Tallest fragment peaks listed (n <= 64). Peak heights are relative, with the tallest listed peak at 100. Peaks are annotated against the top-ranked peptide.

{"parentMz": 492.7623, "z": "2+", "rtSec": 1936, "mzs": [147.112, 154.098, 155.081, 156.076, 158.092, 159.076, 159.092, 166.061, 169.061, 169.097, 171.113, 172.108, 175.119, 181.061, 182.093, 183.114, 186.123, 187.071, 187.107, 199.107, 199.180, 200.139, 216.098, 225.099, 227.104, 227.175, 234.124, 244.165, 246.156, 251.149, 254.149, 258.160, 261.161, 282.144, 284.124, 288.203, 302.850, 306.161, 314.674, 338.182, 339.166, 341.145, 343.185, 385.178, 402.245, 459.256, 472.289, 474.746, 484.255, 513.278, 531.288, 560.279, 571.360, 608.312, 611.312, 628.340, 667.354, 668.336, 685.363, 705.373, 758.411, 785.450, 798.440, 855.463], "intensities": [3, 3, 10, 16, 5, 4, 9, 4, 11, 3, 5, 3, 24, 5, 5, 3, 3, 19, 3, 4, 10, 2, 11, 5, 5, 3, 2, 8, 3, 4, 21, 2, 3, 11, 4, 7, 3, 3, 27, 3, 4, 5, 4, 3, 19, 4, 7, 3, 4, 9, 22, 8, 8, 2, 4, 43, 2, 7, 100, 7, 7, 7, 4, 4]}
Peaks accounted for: {"155.081": "int(GP)", "158.092": "y1-NH3", "159.076": "a2", "169.061": "b2-H2O", "171.113": "int(GI)", "175.119": "y1", "187.071": "b2", "199.107": "int(PE-CO)", "227.104": "int(PE)", "282.144": "b3-H2O", "284.124": "int(GPE)", "288.203": "y2", "306.161": "y5-NH3++", "314.674": "y5++", "339.166": "b4-H2O", "341.145": "int(PEN)", "343.185": "y6++", "402.245": "y3", "513.278": "y4-H2O", "531.288": "y4", "611.312": "y5-NH3", "628.340": "y5", "667.354": "y6-H2O", "668.336": "y6-NH3", "685.363": "y6", "798.440": "y7", "855.463": "y8"}
First choice: EGIGPENLR [0.90]
Mods: none; Elemental formula: C41H69N13O15; Calculated monoisotopic mass: 983.5036 Da; Backbone bonds with an ion: 8 of 8; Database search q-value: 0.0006; Organism: Homo sapiens; Measured neutral mass: 983.510 Da; Termini: one end was not made by the enzyme

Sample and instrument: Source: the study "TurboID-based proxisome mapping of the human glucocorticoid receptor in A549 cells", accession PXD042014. Source species: Homo sapiens. Sample conditions: strain: A549; material: cells; extract: streptavidin pull-down of biotinylated proteins. The digestion used trypsin. Acquired on Q Exactive HF with HCD.